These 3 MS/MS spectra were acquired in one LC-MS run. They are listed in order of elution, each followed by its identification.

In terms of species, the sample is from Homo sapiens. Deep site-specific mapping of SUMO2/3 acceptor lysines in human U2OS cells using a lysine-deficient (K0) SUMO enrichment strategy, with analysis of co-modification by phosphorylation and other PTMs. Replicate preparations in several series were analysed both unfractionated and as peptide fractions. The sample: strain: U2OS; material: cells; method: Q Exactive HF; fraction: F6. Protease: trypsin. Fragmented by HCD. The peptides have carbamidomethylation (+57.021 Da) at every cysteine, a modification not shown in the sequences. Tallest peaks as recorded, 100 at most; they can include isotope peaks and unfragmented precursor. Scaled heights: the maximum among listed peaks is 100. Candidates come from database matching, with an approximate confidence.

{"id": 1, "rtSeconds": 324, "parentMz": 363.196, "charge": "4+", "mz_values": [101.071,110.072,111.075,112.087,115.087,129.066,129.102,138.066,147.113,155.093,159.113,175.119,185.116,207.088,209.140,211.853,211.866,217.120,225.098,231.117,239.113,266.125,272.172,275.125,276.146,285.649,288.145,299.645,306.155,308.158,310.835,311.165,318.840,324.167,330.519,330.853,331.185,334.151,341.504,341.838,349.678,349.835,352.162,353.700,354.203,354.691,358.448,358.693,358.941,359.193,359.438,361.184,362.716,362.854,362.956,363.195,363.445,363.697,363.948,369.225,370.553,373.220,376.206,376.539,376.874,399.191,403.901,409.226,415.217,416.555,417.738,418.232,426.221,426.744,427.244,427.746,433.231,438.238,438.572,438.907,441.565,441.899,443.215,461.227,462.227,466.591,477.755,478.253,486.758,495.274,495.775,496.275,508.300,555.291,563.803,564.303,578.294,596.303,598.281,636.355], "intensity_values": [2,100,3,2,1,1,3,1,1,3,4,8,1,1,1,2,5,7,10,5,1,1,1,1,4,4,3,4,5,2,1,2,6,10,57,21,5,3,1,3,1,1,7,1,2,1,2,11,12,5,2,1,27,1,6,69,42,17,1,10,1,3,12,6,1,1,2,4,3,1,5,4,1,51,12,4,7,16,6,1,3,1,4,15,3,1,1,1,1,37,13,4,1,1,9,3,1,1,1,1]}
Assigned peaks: y1 +R = 175.12 | y2 +P = 272.17 | y3 +P = 369.23 | y3^2 = 185.12 | y7^2 = 426.74 | y8^2 +H = 495.27 | y8^3 = 330.52 | y9^2 +H = 563.80 | y9^3 = 376.21 | y10^3 +V = 409.23 | y11^3 +S = 438.24 | b2 +HS = 225.10 | b3 +V = 324.17 | b4 +H = 461.23 | b4^2 = 231.12 | b5 +H = 598.28 | b5^2 = 299.65 | b7^2 +QA = 399.19 | b9^3 +QR = 361.18 | y4-17 = 508.30 | y5-17 = 636.36 | y6-17^2 = 354.20 | y7-17^2 = 418.23 | y8-17^2 = 486.76 | y9-17^2 = 555.29 | b2-18 = 207.09 | b3-18 = 306.16 | b4-18 = 443.22 | a4 = 433.23 | precursor-18^4 = 358.69 | precursor-17^4 = 358.94 | precursor^4 = 363.20 | int(HQ) = 266.13 | int(HH) = 275.13 | immonium Q = 101.07 | immonium H = 110.07 | immonium R-17 = 112.09 | immonium H 13C = 111.08 | y8^3 13C = 330.85 | y8^3 13C2 = 331.19 | precursor-17^4 13C = 359.19 | precursor^4 13C = 363.45 | precursor^4 13C2 = 363.70 | precursor^4 13C3 = 363.95 | y9^3 13C = 376.54 | y9^3 13C2 = 376.87 | y7^2 13C = 427.24 | y7^2 13C2 = 427.75 | y11^3 13C = 438.57 | y11^3 13C2 = 438.91 | b4 13C = 462.23 | y8^2 13C = 495.78 | y8^2 13C2 = 496.28 | y9^2 13C = 564.30
Best hit: HSVHHQAQRPPR [99%]
Chemical formula: C61H96N26O16
Taxon: Homo sapiens
Order not shown by the fragments: Q6-A7, Q8-R9

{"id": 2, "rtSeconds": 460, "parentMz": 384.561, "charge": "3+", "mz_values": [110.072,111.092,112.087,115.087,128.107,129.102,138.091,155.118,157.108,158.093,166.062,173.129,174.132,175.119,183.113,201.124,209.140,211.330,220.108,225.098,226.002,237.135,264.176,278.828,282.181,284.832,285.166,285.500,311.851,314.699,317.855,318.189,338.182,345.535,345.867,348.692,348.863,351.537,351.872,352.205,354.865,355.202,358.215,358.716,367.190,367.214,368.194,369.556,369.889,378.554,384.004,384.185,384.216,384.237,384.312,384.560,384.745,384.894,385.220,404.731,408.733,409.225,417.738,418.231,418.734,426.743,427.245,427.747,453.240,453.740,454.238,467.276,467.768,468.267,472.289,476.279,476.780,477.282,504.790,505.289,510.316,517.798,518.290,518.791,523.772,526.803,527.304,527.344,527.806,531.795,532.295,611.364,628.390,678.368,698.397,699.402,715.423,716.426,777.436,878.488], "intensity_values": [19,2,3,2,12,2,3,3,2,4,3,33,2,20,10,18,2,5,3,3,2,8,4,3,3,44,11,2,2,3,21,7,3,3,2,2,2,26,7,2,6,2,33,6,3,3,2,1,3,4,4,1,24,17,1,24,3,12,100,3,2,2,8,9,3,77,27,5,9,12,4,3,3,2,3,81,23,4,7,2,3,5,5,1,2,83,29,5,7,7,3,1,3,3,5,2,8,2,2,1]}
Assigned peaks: y1 +R = 175.12 | y4 +PVR = 527.34 | y4^2 = 264.18 | y5 +T = 628.39 | y5^2 = 314.70 | y6 +S = 715.42 | y6^2 = 358.22 | y7^2 +H = 426.74 | y7^3 = 284.83 | y8^2 +V = 476.28 | y8^3 = 317.86 | y9^2 +T = 526.80 | y9^3 = 351.54 | b2 +VT = 201.12 | y1-18 = 157.11 | y1-17 = 158.09 | y4-17 = 510.32 | y5-17 = 611.36 | y6-17 = 698.40 | y7-18^2 = 417.74 | y7-17^2 = 418.23 | y8-18^2 = 467.28 | y8-17^2 = 467.77 | y9-18^2 = 517.80 | y9-17^2 = 518.29 | b2-18 = 183.11 | b3-18 = 282.18 | a2 = 173.13 | precursor-18^3 = 378.55 | precursor^3 = 384.56 | int(VH-28) = 209.14 | int(HS) = 225.10 | int(VH) = 237.14 | int(TVH) = 338.18 | immonium H = 110.07 | immonium R-17 = 112.09 | a2 13C = 174.13 | y7^3 13C = 285.17 | y7^3 13C2 = 285.50 | y8^3 13C = 318.19 | y9^3 13C = 351.87 | y9^3 13C2 = 352.21 | y6^2 13C = 358.72 | precursor^3 13C = 384.89 | y7-17^2 13C = 418.73 | y7^2 13C = 427.25 | y7^2 13C2 = 427.75 | y8-17^2 13C = 468.27 | y8^2 13C = 476.78 | y8^2 13C2 = 477.28 | y9-17^2 13C = 518.79 | y9^2 13C = 527.30 | y9^2 13C2 = 527.81 | y6-17 13C = 699.40 | y6 13C = 716.43
Best hit: VTVHSTPVRR [99%]
Chemical formula: C49H86N18O14
Taxon: Homo sapiens
Order not shown by the fragments: P7-R9

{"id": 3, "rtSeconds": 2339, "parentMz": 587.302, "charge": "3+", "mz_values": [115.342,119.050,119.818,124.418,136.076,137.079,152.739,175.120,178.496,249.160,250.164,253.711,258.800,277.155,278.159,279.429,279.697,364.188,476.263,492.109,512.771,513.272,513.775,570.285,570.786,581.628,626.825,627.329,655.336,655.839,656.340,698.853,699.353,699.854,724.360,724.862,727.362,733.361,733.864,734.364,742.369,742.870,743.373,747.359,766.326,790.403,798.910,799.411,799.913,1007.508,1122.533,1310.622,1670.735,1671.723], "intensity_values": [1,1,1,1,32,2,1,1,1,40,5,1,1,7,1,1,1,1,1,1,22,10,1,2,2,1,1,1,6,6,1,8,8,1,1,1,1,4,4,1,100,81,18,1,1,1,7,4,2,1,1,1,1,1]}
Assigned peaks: y1 +R = 175.12 | y4 +GPF = 476.26 | y9^2 = 512.77 | y10^2 +D = 570.29 | y11^2 +L = 626.83 | y12^2 +G = 655.34 | y13^2 +S = 698.85 | y14^2 +S = 742.37 | y15^2 +I = 798.91 | b2 +YI = 277.16 | b3 +S = 364.19 | y9-17 = 1007.51 | y10-17 = 1122.53 | y14-18^2 = 733.36 | y15-17^2 = 790.40 | a2 = 249.16 | precursor-17^3 = 581.63 | immonium Y = 136.08 | immonium Y 13C = 137.08 | a2 13C = 250.16 | b2 13C = 278.16 | y9^2 13C = 513.27 | y9^2 13C2 = 513.78 | y10^2 13C = 570.79 | y11^2 13C = 627.33 | y12^2 13C = 655.84 | y12^2 13C2 = 656.34 | y13^2 13C = 699.35 | y13^2 13C2 = 699.85 | y14-18^2 13C = 733.86 | y14-18^2 13C2 = 734.36 | y14^2 13C = 742.87 | y14^2 13C2 = 743.37 | y15^2 13C = 799.41 | y15^2 13C2 = 799.91
Best hit: YISSGLDGTSFRGPFR [90%]
Chemical formula: C79H118N22O24
Taxon: Homo sapiens
Order not shown by the fragments: G8-R12, G13-F15